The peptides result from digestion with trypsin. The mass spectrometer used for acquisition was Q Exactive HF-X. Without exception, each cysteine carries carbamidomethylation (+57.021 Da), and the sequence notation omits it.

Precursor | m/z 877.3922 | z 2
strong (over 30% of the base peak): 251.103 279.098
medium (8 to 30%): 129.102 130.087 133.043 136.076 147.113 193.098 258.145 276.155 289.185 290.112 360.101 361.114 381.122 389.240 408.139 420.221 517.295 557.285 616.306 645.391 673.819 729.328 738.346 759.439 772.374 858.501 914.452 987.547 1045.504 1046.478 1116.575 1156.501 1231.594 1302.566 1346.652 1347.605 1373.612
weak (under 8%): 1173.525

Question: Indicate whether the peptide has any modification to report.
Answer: None to report.

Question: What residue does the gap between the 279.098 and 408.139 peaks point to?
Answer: A difference of 129.041 is observed; it matches glutamate (E), residue mass 129.043.

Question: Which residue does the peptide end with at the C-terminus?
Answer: Residue: lysine (K).

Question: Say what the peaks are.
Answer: y1 = 147.113, y2 = 276.155, y3 = 389.240, y4 = 517.295, y5 = 645.391, y6 = 759.439, y7 = 858.501, y8 = 987.547, y9 = 1116.575, y10 = 1231.594, y10(2+) = 616.306, y11 = 1346.652, y11(2+) = 673.819, y12(2+) = 738.346, b2 = 279.098, b3 = 408.139, y1-H2O = 129.102, y1-NH3 = 130.087, y2-H2O = 258.145, y12-H2O(2+) = 729.328, a2 = 251.103, internal EDD = 360.101, immonium Y = 136.076

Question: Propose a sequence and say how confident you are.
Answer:
  DYEDDEEVNKQLEK	firm, 99%

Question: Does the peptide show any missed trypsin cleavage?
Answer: Cleavage was missed after K10, for a total of 1.

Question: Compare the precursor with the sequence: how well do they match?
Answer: Computed m/z 877.3918, giving +0.5 ppm error.

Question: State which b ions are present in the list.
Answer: b2 and b3.

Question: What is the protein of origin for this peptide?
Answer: Trafficking protein particle complex subunit (DPMN_053925, A0A9D4CNR9, Dreissena polymorpha), residues 33 to 46.